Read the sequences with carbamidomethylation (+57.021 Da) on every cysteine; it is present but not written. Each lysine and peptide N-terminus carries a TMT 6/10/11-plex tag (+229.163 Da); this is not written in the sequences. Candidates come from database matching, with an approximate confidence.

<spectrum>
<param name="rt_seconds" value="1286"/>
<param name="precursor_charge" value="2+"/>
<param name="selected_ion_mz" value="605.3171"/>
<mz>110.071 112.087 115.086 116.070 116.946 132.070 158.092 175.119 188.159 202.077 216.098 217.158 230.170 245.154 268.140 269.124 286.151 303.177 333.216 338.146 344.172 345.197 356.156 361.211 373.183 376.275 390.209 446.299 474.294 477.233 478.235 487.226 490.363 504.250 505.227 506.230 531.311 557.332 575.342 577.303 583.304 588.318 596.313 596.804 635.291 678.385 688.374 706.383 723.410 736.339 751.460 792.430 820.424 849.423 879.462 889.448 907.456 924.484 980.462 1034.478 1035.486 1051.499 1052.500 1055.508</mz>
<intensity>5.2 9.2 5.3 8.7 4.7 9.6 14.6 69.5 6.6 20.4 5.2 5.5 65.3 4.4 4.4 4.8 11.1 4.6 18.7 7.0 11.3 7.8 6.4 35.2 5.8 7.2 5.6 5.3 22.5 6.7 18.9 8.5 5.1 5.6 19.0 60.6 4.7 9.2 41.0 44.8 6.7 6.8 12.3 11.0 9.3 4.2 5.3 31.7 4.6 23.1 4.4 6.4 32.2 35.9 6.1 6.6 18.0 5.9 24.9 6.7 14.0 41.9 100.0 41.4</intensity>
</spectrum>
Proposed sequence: MLTMNSQR [0.99]
Chemical formula: C46[13C]4H89N14[15N]O15S2
Mass error: -1.0 ppm
Matched intensity: 50%
Backbone bonds with an ion: 7 of 7
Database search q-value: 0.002
Neutral mass: 1208.620 Da
Peptide ends: one end was not made by the enzyme
Residues the ladder does not order: none
Assigned peaks: 112.087: imm R-17, 158.092: y1-17, 175.119: y1, 216.098: int. SQ, 230.170: cleaved tag, 286.151: y2-17, 303.177: y2, 333.216: a1, 361.211: b1, 373.183: y3-17, 390.209: y3, 446.299: a2, 474.294: b2, 487.226: y4-17, 504.250: y4, 557.332: b3-18, 575.342: b3, 596.313: parent-18^2+, 596.804: parent-17^2+, 635.291: y5, 678.385: a4, 688.374: b4-18, 706.383: b4, 736.339: y6, 792.430: a5, 820.424: b5, 849.423: y7, 879.462: a6, 889.448: b6-18, 907.456: b6

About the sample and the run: Species: Chryseobacterium sp. P567. The protease used was trypsin. Instrument and fragmentation method: Orbitrap Exploris 480, HCD.